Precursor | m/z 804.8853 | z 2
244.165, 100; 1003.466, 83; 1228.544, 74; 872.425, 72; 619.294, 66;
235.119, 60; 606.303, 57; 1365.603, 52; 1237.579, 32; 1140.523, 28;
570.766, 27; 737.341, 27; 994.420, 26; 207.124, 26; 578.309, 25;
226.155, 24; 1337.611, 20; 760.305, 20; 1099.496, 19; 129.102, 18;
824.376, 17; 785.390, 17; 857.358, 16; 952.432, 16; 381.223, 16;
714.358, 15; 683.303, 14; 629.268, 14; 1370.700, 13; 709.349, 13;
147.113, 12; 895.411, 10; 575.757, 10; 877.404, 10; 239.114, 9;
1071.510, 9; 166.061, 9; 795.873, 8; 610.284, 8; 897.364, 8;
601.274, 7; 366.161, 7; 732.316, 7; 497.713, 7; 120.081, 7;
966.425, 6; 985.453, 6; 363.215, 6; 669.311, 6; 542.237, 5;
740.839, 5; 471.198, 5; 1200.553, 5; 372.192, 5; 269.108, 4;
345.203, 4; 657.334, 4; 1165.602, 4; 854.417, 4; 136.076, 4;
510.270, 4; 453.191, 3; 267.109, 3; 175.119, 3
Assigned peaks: 120.081 is immonium F; 129.102 is y1-H2O; 147.113 is y1; 207.124 is internal PH-CO; 226.155 is y2-H2O; 235.119 is internal PH; 239.114 is internal EH-CO; 244.165 is y2; 267.109 is internal EH; 269.108 is internal HM; 363.215 is y3-H2O; 366.161 is internal PHM; 372.192 is b3; 381.223 is y3; 453.191 is internal PHMS; 471.198 is internal GFEH; 510.270 is y4; 570.766 is y10++; 578.309 is a5; 606.303 is b5; 610.284 is y11-H2O++; 619.294 is y11++; 657.334 is y5; 683.303 is b12++; 709.349 is a6; 714.358 is y6; 737.341 is b6; 785.390 is y7; 795.873 is prec-H2O++; 824.376 is b7; 854.417 is y8-H2O; 872.425 is y8; 877.404 is b8-H2O; 895.411 is b8; 952.432 is b9; 985.453 is y9-H2O; 1003.466 is y9; 1071.510 is a10; 1099.496 is b10; 1140.523 is y10; 1200.553 is a11; 1228.544 is b11; 1237.579 is y11; 1337.611 is a12; 1365.603 is b12
Call: [Gln->pyro-Glu]-QFLPHMSAGFEHPK - confident
Chemical formula: C75H105N19O19S; Precursor error: +0.4 ppm; Share of listed intensity explained: 86%; Bonds covered: 11 of 13; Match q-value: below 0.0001; Protein: PABS domain-containing protein (SMACR_06606, A0A8S8ZQ55); Position in protein: 128-141; Order taken from the database: Q1-L3

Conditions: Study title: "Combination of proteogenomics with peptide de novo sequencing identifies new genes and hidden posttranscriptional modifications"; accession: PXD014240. Sample from Sordaria macrospora. Experimental condition: strain: R19027 (wild type); genotype: wild type; genome: PRJNA391581; material: mycelium; time: 7 days; medium: BMM liquid medium; method: trypsin digestion, pH 8. Protease for the digest: trypsin.